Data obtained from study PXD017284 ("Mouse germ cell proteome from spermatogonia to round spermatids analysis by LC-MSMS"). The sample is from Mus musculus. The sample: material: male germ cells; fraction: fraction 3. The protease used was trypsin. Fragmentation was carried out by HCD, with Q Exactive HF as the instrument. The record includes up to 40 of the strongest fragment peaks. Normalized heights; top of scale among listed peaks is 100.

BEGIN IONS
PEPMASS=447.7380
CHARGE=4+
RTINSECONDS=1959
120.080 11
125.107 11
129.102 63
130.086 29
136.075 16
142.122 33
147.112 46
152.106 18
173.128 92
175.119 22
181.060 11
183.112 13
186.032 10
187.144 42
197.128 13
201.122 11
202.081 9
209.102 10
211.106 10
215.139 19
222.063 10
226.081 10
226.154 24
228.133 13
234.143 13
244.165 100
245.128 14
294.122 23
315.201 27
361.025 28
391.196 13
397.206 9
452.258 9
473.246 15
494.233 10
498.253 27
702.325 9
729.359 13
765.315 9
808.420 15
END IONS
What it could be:
1. LTVQNSSLHDIQHAPK, 0.90
Mods: none | Formula: C77H126N24O25 | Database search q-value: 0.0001 | Species: Mus musculus | Precursor neutral mass: 1786.923 Da | Residues the ladder does not order: L1-T2, V3-L8, D10-Q12
Explained peaks:
y1-H2O+	129.102
y1-NH3+	130.086
y1+	147.112
a2+	187.144
b2-H2O+	197.128
b2+	215.139
y2-H2O+	226.154
y2+	244.165
y3+	315.201
y4+	452.258
y8++	473.246
int HDIQ	494.233
y13-NH3++	729.359
y7+	808.420